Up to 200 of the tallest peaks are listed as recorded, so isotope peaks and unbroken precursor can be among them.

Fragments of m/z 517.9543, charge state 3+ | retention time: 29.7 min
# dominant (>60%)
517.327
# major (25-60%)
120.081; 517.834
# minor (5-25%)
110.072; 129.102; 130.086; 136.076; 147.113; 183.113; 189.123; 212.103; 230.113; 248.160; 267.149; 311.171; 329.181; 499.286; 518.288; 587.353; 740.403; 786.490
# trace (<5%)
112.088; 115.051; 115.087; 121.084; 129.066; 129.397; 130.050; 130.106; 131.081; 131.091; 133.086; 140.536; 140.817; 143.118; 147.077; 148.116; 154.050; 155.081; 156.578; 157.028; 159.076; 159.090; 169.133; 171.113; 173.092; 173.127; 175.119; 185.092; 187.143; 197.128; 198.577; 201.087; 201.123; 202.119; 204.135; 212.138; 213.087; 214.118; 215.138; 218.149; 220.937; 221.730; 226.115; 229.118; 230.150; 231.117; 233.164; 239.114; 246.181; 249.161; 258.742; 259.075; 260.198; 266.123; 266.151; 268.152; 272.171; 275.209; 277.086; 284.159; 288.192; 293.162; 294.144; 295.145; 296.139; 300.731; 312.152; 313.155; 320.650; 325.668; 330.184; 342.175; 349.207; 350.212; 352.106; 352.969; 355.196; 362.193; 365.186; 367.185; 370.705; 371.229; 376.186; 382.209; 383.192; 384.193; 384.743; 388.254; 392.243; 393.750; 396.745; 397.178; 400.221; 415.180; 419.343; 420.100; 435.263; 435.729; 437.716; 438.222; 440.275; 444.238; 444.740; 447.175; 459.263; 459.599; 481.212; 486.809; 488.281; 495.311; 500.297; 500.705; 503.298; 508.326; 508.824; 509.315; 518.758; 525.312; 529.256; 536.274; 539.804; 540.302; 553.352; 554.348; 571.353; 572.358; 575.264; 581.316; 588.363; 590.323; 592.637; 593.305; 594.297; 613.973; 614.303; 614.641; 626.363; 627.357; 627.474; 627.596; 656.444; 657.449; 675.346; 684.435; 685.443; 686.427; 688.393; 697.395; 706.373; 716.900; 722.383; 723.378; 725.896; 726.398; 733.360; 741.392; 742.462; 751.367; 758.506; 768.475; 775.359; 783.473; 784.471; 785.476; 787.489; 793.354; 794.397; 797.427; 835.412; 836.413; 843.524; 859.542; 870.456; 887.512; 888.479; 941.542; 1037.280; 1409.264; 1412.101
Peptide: TGTITHGTPVVNQVK
How sure: firm, 99%
Mods: none | Error: -0.4 ppm | Explained intensity: 16% | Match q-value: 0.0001 | Source protein: Copper-transporting ATPase 1 (ATP7A, Q04656) | Position in protein: 1046-1060 | Species: Homo sapiens | Observed mass: 1550.841 Da | Order not shown by the fragments: T3-I4, G7-T8, N12-Q13
Peak assignments: 147.113 = y1; 246.181 = y2; 488.281 = y4; 587.353 = y5; 686.427 = y6; 783.473 = y7; 392.243 = y7^2; 941.542 = y9; 539.804 = y10^2; 590.323 = y11^2; 697.395 = y13^2; 725.896 = y14^2; 159.076 = b2; 129.102 = y1-H2O; 130.086 = y1-NH3; 581.316 = y11-H2O^2; 688.393 = y13-H2O^2; 716.900 = y14-H2O^2; 355.196 = b4-H2O; 593.305 = b6-H2O; 325.668 = b7-H2O^2; 751.367 = b8-H2O; 376.186 = b8-H2O^2; 131.081 = a2; 110.072 = Imm-H; 131.091 = y1-NH3 13C; 148.116 = y1 13C; 540.302 = y10^2 13C; 726.398 = y14^2 13C; 784.471 = y7 13C; 785.476 = y7 13C2

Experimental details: This sample is of Homo sapiens origin. Sample details: strain: HEK293; material: cell lysate; extract: GFP-Trap affinity pull-down. Digestion protease: trypsin. Acquired on Q Exactive HF-X with HCD.